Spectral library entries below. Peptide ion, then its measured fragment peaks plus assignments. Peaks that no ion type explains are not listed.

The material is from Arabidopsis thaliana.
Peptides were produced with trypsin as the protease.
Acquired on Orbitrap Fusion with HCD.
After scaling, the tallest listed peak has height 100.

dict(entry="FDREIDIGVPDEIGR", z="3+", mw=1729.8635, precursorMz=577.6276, ms2=[(120.08,5,"Imm-F"),(213.09,8,"int(PD)"),(342.13,7,"int(PDE)"),(343.68,53,"y6^2+"),(345.22,7,"y3"),(455.21,6,"int(PDEI)"),(474.27,23,"y4"),(589.29,34,"y5"),(686.35,100,"y6"),(776.36,35,"b6"),(842.44,6,"y8"),(889.45,6,"b7"),(946.47,53,"b8"),(1017.54,21,"a9"),(1045.54,18,"b9")])
Probability: 0.99

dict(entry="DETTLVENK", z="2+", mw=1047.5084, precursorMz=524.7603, ms2=[(84.04,8,"Imm-E-H2O"),(84.08,5,"Imm-K-NH3"),(86.10,7,"Imm-L/I"),(88.04,9,"a1"),(102.05,8,"Imm-E"),(129.10,23,"y1-H2O"),(130.09,7,"y1-NH3"),(147.11,9,"y1"),(175.11,6,"int(TT-CO)"),(185.09,11,"int(TT-H2O)"),(185.16,4,"int(LV-CO)"),(187.14,4,"int(TL-CO)"),(203.10,8,"int(TT)"),(213.16,4,"int(LV)"),(215.14,6,"int(TL)"),(217.08,100,"a2"),(229.12,6,"int(VE)"),(243.14,3,"y2-H2O"),(244.13,8,"y2-NH3"),(245.08,68,"b2"),(261.16,43,"y2"),(298.18,12,"int(TTL-H2O)"),(314.21,3,"int(TLV)"),(316.19,6,"int(TTL)"),(328.11,13,"b3-H2O"),(343.16,3,"int(VEN)"),(346.12,10,"b3"),(372.19,27,"y3-H2O"),(373.17,4,"y3-NH3"),(390.20,30,"y3"),(393.72,4,"y7-H2O^2+"),(415.25,6,"int(TTLV)"),(429.16,17,"b4-H2O"),(472.24,3,"y4-NH3"),(489.27,49,"y4"),(515.76,5,"precursor-H2O^2+"),(542.25,7,"b5-H2O"),(602.35,46,"y5"),(641.32,3,"b6-H2O"),(685.39,3,"y6-H2O"),(703.40,46,"y6"),(786.43,3,"y7-H2O"),(804.44,53,"y7")])
Probability: 0.99

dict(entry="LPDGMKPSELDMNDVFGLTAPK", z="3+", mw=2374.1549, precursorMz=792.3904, ms2=[(120.08,30,"Imm-F"),(129.10,50,"y1-H2O"),(147.11,19,"y1"),(183.15,24,"a2"),(215.14,17,"int(LT)"),(244.17,75,"y2"),(315.20,32,"y3"),(416.25,19,"y4"),(586.36,59,"y6"),(592.28,23,"b11^2+"),(642.33,19,"b6"),(733.42,100,"y7"),(772.35,29,"b14^2+"),(832.50,38,"y8"),(931.47,17,"y17^2+"),(947.52,23,"y9"),(1061.55,42,"y10"),(1183.58,29,"b11")])
Probability: 0.99

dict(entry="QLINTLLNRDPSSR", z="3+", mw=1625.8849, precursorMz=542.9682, ms2=[(101.07,2,"a1"),(175.12,7,"y1"),(214.15,21,"a2"),(216.10,3,"int(NT)"),(224.14,17,"b2-H2O"),(225.12,3,"b2-NH3"),(228.13,5,"int(IN)"),(242.15,7,"b2"),(311.17,3,"int(INT-H2O)"),(329.18,4,"int(INT)"),(337.22,3,"b3-H2O"),(338.21,3,"b3-NH3"),(341.22,3,"int(LIN)"),(416.21,6,"y7^2+"),(428.23,5,"y4-H2O"),(429.21,3,"y4-NH3"),(446.24,100,"y4"),(472.75,15,"y8^2+"),(499.26,3,"int(LNRD)"),(529.29,13,"y9^2+"),(536.97,43,"precursor-H2O^3+"),(552.31,3,"b5-H2O"),(553.30,3,"b5-NH3"),(561.26,3,"y5"),(579.81,17,"y10^2+"),(582.33,9,"b10-H2O^2+"),(582.83,10,"b10-H2O^2+ 13C"),(627.83,6,"y11-H2O^2+"),(628.33,22,"y11-NH3^2+"),(636.84,49,"y11^2+"),(637.34,50,"y11^2+ 13C"),(684.37,2,"y12-H2O^2+"),(684.87,6,"y12-NH3^2+"),(693.38,44,"y12^2+"),(693.88,60,"y12^2+ 13C"),(749.92,6,"y13^2+"),(750.42,10,"y13^2+ 13C"),(814.38,4,"y7-NH3"),(927.46,3,"y8-NH3")])
Probability: 0.99